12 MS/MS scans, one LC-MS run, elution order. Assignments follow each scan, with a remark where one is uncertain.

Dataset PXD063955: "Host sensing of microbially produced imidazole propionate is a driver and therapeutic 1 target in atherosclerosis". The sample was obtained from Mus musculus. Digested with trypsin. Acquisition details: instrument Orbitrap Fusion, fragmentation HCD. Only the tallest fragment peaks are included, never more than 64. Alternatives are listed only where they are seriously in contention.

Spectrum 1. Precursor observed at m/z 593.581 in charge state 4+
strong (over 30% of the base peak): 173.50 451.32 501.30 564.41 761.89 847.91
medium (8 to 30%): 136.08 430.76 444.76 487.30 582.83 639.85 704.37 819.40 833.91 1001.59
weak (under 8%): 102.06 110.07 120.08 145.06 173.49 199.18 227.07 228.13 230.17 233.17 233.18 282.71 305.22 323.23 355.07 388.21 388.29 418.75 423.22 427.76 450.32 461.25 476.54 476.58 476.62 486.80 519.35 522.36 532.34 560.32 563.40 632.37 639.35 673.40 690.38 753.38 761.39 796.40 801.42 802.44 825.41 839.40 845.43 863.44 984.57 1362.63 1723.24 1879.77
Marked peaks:
* 451.32 = y1
* 564.41 = y2
* 282.71 = y2²⁺
* 388.21 = b4²⁺
* 444.76 = b5²⁺
* 1001.59 = b6
* 501.30 = b6²⁺
* 582.83 = b7²⁺
* 639.85 = b8²⁺
* 704.37 = b9²⁺
* 761.89 = b10²⁺
* 819.40 = b11²⁺
* 847.91 = b12²⁺
* 984.57 = b6-NH3
* 753.38 = b10-NH3²⁺
* 839.40 = b12-NH3²⁺
* 102.06 = imm E
* 136.08 = imm Y
* 305.22 = whole tag
First choice: (+304.21)-RGPC(+57.02)IIYNEDN(+0.98)GIIK(+304.21) (prob. 0.90)
Monoisotopic mass: 2370.2863 Da
Bond coverage: 11 of 14
From protein: Large ribosomal subunit protein uL4 (Rpl4, Q9D8E6)
Residues: 205-219

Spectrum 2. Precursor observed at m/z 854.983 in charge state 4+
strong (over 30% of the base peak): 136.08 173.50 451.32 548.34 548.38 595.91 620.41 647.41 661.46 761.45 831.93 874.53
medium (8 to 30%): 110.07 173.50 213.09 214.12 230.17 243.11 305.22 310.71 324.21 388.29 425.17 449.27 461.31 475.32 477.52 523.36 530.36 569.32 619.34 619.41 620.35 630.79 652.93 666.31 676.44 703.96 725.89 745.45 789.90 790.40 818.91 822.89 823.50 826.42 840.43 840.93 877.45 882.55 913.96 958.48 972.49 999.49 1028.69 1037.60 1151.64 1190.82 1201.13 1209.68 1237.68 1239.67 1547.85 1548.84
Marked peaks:
* 451.32 = y1
* 661.46 = y3
* 1190.82 = y5
* 595.91 = y5²⁺
* 652.93 = y6²⁺
* 449.27 = b2
* 548.34 = b3
* 647.41 = b4
* 761.45 = b5
* 874.53 = b6
* 1037.60 = b7
* 1151.64 = b8
* 619.41 = a4
* 745.45 = internal TNPK(+304.21)
* 136.08 = imm Y
* 305.22 = whole tag
* 620.41 = a4 isotope
First choice: (+304.21)-SGVVNIYNQDSC(+57.02)LQQTNPK(+304.21)PIK(+304.21) via the M+1 peak (prob. 0.85); else anything else (prob. 0.15)
Monoisotopic mass: 3414.8751 Da
Bond coverage: 11 of 21
From protein: U3 small nucleolar RNA-associated protein 18 homolog (Utp18, Q5SSI6)
Residues: 442-463

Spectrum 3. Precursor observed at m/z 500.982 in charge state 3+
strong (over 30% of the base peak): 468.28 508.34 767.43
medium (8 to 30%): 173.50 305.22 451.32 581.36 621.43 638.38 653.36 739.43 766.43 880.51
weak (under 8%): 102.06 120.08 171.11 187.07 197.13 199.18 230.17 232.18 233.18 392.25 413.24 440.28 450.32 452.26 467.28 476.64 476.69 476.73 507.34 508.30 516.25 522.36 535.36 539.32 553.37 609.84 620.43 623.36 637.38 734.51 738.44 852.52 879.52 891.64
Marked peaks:
* 451.32 = y1
* 508.34 = y2
* 621.43 = y3
* 734.51 = y4
* 468.28 = b1
* 581.36 = b2
* 638.38 = b3
* 767.43 = b4
* 880.51 = b5
* 440.28 = a1
* 553.37 = a2
* 739.43 = a4
* 852.52 = a5
* 171.11 = internal IG
* 187.07 = internal GE
* 413.24 = internal IGEI
* 102.06 = imm E
* 305.22 = whole tag
First choice: (+304.21)-YIGEIIGK(+304.21) (prob. 0.99)
Monoisotopic mass: 1499.9209 Da
Bond coverage: 7 of 7
From protein: ATP synthase F(0) complex subunit g, mitochondrial (Atp5mg, Q9CPQ8)
Residues: 88-95

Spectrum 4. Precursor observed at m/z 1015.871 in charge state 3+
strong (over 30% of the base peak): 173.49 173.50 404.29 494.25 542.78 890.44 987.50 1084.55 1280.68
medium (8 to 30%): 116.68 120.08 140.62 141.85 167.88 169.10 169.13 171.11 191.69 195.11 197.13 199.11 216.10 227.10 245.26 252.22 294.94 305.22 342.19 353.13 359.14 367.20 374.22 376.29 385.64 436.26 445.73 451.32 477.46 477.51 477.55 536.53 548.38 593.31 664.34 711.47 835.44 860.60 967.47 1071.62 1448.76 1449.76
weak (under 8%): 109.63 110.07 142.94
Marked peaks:
* 593.31 = y5
* 664.34 = y6
* 890.44 = y8
* 445.73 = y8²⁺
* 987.50 = y9
* 494.25 = y9²⁺
* 1084.55 = y10
* 542.78 = y10²⁺
* 1280.68 = y12
* 1448.76 = y14
* 404.29 = b1
* 711.47 = b4
* 376.29 = a1
* 169.10 = internal PA
* 169.13 = internal PV-CO
* 171.11 = internal PT-CO
* 195.11 = internal PP
* 197.13 = internal PV
* 199.11 = internal PT
* 216.10 = internal QS
* 227.10 = internal PE
* 359.14 = internal C(+57.02)PT
* 367.20 = internal PTPA
* 436.26 = internal PPLQ
* 120.08 = imm F
* 305.22 = whole tag
* 1449.76 = y14 isotope
First choice: (+304.21)-VPPLQSSGPAC(+57.02)PTPAPVPPPEAPSSFR via the M+1 peak (prob. 0.85); else anything else (prob. 0.15)
Monoisotopic mass: 3043.5762 Da
Bond coverage: 9 of 26
From protein: Proline-, glutamic acid- and leucine-rich protein 1 (Pelp1, Q9DBD5)
Residues: 636-662

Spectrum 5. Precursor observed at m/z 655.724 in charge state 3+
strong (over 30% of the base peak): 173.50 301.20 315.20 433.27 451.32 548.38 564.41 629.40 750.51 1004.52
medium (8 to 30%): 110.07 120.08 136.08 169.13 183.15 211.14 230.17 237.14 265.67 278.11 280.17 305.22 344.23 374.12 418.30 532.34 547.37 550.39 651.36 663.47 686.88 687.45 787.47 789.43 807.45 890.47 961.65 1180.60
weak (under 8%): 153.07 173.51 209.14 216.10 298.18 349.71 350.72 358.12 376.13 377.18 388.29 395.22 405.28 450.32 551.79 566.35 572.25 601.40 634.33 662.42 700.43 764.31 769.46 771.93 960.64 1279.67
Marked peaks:
* 451.32 = y1
* 564.41 = y2
* 663.47 = y3
* 750.51 = y4
* 960.64 = y6
* 433.27 = b1
* 629.40 = b3
* 789.43 = b4
* 890.47 = b5
* 1004.52 = b6
* 405.28 = a1
* 601.40 = a3
* 183.15 = internal PL-CO
* 211.14 = internal PL
* 216.10 = internal TN
* 280.17 = internal PLS-H2O
* 298.18 = internal PLS
* 358.12 = internal C(+57.02)TN-H2O
* 376.13 = internal C(+57.02)TN
* 572.25 = internal PVC(+57.02)TN
* 305.22 = whole tag
* 961.65 = y6 isotope
First choice: (+304.21)-QPVC(+57.02)TNPLSVLK(+304.21) via the M+1 peak (prob. 0.99)
Monoisotopic mass: 1963.1422 Da
Bond coverage: 9 of 11
From protein: CTTNBP2 N-terminal-like protein (Cttnbp2nl, Q99LJ0)
Residues: 73-84

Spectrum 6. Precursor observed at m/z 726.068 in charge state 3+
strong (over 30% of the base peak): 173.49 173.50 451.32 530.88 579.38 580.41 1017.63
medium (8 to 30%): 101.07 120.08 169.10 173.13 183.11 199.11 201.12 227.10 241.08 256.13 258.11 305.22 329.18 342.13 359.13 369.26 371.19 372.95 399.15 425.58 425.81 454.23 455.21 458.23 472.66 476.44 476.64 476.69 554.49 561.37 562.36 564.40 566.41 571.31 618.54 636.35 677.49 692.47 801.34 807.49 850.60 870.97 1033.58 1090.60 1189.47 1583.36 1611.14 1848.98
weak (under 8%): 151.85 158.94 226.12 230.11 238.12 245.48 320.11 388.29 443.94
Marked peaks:
* 451.32 = y1
* 579.38 = y2
* 692.47 = y3
* 807.49 = y4
* 1033.58 = y6
* 1090.60 = y7
* 201.12 = b2
* 329.18 = b3
* 458.23 = b4
* 571.31 = b5
* 561.37 = y2-H2O
* 562.36 = y2-NH3
* 183.11 = b2-H2O
* 173.13 = a2
* 238.12 = internal PAS-H2O
* 256.13 = internal PAS
* 342.13 = internal PED
* 371.19 = internal QEL
* 399.15 = internal GPED
* 455.21 = internal PEDL
* 101.07 = imm Q
* 120.08 = imm F
* 305.22 = whole tag
First choice: TVQELLPASFGPEDLQK(+304.21) (prob. 0.99)
Monoisotopic mass: 2175.1748 Da
Bond coverage: 10 of 16
From protein: Cytidine deaminase (Cda, P56389)
Residues: 128-144

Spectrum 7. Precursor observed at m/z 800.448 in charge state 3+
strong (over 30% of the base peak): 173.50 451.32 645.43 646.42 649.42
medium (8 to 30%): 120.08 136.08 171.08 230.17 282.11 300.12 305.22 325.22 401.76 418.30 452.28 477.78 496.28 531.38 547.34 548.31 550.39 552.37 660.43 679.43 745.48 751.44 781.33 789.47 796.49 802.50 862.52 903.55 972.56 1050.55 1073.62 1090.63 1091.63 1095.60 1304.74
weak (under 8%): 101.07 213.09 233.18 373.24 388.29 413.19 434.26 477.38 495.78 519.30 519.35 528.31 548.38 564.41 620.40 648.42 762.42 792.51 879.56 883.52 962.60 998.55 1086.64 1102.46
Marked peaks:
* 451.32 = y1
* 550.39 = y2
* 679.43 = y3
* 792.51 = y4
* 879.56 = y5
* 434.26 = b1
* 547.34 = b2
* 660.43 = b3
* 789.47 = b4
* 862.52 = y5-NH3
* 1091.63 = y8-NH3
* 519.35 = a2
* 305.22 = whole tag
First choice: (+304.21)-ELIEN(+0.98)SLDAGATSIEVK(+304.21) via the M+1 peak (prob. 0.50); else (+304.21)-ELIENSLDAGATSIEVK(+304.21) via the M+2 peak (prob. 0.35)
Either deamidation, or the instrument picked a heavier isotope.
From protein: PMS1 homolog 1, mismatch repair system component (Pms1, Q8K119)
Residues: 27-43

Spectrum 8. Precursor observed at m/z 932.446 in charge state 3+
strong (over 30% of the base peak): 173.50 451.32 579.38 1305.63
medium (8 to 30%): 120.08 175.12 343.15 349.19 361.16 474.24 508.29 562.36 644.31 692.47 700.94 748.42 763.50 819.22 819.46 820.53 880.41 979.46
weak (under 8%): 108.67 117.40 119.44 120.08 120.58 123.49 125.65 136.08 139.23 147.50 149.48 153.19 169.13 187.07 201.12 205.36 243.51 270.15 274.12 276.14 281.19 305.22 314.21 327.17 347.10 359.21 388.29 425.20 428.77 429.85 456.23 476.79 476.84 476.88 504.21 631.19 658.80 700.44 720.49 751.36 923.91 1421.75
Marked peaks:
* 451.32 = y1
* 579.38 = y2
* 692.47 = y3
* 763.50 = y4
* 820.53 = y5
* 274.12 = b2
* 361.16 = b3
* 474.24 = b4
* 562.36 = y2-NH3
* 343.15 = b3-H2O
* 456.23 = b4-H2O
* 276.14 = internal GAF
* 314.21 = internal SLL
* 347.10 = internal C(+57.02)EG
* 120.08 = imm F
* 136.08 = imm Y
* 305.22 = whole tag
First choice: LC(+57.02)SLLDSEDYNTC(+57.02)EGAFGALQK(+304.21) (prob. 0.90)
Monoisotopic mass: 2794.3114 Da
Bond coverage: 8 of 21
From protein: Transportin-1 (Tnpo1, Q8BFY9)
Residues: 141-162

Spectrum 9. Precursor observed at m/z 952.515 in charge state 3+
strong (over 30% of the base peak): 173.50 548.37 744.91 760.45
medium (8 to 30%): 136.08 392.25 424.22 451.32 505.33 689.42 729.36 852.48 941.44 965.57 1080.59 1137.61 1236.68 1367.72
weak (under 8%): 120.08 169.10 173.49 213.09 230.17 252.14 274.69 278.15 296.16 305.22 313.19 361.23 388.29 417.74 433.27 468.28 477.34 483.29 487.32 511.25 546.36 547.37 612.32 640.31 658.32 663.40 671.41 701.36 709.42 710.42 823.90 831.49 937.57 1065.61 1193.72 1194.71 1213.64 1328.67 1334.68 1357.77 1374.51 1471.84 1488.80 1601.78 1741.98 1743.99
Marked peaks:
* 451.32 = y1
* 548.37 = y2
* 274.69 = y2²⁺
* 663.40 = y3
* 760.45 = y4
* 831.49 = y5
* 1488.80 = y11
* 744.91 = y11²⁺
* 392.25 = b1
* 505.33 = b2
* 689.42 = b4
* 852.48 = b5
* 965.57 = b6
* 1080.59 = b7
* 1137.61 = b8
* 1236.68 = b9
* 1367.72 = b10
* 487.32 = b2-H2O
* 671.41 = b4-H2O
* 477.34 = a2
* 937.57 = a6
* 169.10 = internal AP
* 213.09 = internal PD
* 278.15 = internal PPT-H2O
* 296.16 = internal PPT
* 424.22 = internal PPTQ
* 511.25 = internal PPTQS
* 658.32 = internal PPTQSF
* 120.08 = imm F
* 136.08 = imm Y
* 305.22 = whole tag
First choice: (+304.21)-SLPSYLN(+0.98)GVMPPTQSFAPDPK(+304.21) (prob. 0.99)
Monoisotopic mass: 2854.5072 Da
Bond coverage: 14 of 20
From protein: ERBB receptor feedback inhibitor 1 (Errfi1, Q99JZ7)
Residues: 336-356

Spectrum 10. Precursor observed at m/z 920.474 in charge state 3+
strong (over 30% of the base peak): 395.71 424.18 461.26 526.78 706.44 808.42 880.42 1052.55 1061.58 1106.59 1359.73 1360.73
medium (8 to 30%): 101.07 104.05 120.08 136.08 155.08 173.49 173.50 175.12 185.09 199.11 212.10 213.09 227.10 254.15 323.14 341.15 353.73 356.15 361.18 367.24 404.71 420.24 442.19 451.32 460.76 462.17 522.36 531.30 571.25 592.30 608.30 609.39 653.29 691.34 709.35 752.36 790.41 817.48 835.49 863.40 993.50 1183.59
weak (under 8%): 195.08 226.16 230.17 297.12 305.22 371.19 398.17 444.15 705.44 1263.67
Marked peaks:
* 451.32 = y1
* 522.36 = y2
* 609.39 = y3
* 706.44 = y4
* 353.73 = y4²⁺
* 835.49 = y5
* 1061.58 = y7
* 531.30 = y7²⁺
* 1360.73 = y10
* 420.24 = b1
* 608.30 = b3
* 709.35 = b4
* 808.42 = b5
* 1052.55 = b7
* 1183.59 = b8
* 817.48 = y5-H2O
* 691.34 = b4-H2O
* 790.41 = b5-H2O
* 185.09 = internal PS
* 199.11 = internal PE-CO
* 227.10 = internal PE
* 356.15 = internal PEE
* 371.19 = internal ADAL
* 104.05 = imm M
* 305.22 = whole tag
First choice: (+304.21)-N(+0.98)GMTVLMMGSADALPEEPSAK(+304.21) via the M+1 peak (prob. 0.90)
Monoisotopic mass: 2757.3884 Da
Bond coverage: 13 of 20
From protein: Ubiquitin carboxyl-terminal hydrolase 14 (Usp14, Q9JMA1)
Residues: 65-85

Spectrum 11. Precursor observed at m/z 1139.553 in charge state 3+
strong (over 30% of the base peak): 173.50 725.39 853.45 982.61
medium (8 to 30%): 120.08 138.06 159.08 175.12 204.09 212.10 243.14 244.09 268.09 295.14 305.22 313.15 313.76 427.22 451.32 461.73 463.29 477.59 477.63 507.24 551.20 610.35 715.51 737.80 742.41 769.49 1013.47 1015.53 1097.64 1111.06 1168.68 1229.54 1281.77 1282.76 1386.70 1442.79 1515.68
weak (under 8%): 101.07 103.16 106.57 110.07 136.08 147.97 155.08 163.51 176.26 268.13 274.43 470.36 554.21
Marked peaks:
* 175.12 = y1
* 982.61 = y9
* 1097.64 = y10
* 1168.68 = y11
* 1281.77 = y12
* 463.29 = b2
* 610.35 = b3
* 725.39 = b4
* 853.45 = b5
* 1013.47 = b6
* 1229.54 = b8
* 1515.68 = b11
* 212.10 = internal PGG
* 244.09 = internal ADG
* 313.15 = internal PGGT
* 551.20 = internal FDQC(+57.02)
* 101.07 = imm Q
* 120.08 = imm F
* 305.22 = whole tag
* 1282.76 = y12 isotope
First choice: (+304.21)-SAFDQC(+57.02)TDSAQPGGTFC(+57.02)LADGPNLTLLVR via the M+1 peak (prob. 0.80); else (+304.21)-SAFDQC(+57.02)TDSAQ(+0.98)PGGTFC(+57.02)LADGPNLTLLVR (prob. 0.10)
Either deamidation, or the instrument picked a heavier isotope.
From protein: Ubiquitin-protein ligase E3C (Ube3c, Q80U95)
Residues: 71-99

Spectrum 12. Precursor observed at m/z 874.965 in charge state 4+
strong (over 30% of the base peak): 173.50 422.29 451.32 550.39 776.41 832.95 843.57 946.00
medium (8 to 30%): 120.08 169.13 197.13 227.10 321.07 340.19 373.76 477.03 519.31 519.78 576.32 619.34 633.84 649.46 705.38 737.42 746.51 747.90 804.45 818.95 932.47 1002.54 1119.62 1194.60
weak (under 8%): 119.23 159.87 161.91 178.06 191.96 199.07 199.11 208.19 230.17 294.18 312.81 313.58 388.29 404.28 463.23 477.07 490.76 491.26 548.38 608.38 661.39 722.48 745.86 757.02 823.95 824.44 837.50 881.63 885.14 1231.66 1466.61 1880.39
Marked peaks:
* 451.32 = y1
* 550.39 = y2
* 649.46 = y3
* 746.51 = y4
* 373.76 = y4²⁺
* 843.57 = y5
* 422.29 = y5²⁺
* 404.28 = b1
* 519.31 = b2
* 705.38 = b4
* 804.45 = b5
* 519.78 = b7²⁺
* 633.84 = b9²⁺
* 747.90 = b11²⁺
* 776.41 = b12²⁺
* 832.95 = b13²⁺
* 946.00 = b15²⁺
* 1002.54 = b16²⁺
* 823.95 = b13-H2O²⁺
* 824.44 = b13-NH3²⁺
* 169.13 = internal VP-CO
* 197.13 = internal VP
* 199.11 = internal PE-CO
* 227.10 = internal PE
* 294.18 = internal PPV
* 321.07 = internal C(+57.02)C(+57.02)
* 340.19 = internal LPE
* 463.23 = internal EVPH
First choice: (+304.21)-VN(+0.98)GEVPHLDLDGLPEIIC(+57.02)C(+57.02)SEPPVVK(+304.21) via the M+1 peak (prob. 0.90)
Monoisotopic mass: 3494.8286 Da
Bond coverage: 16 of 25
From protein: Band 4.1-like protein 2 (Epb41l2, O70318)
Residues: 832-857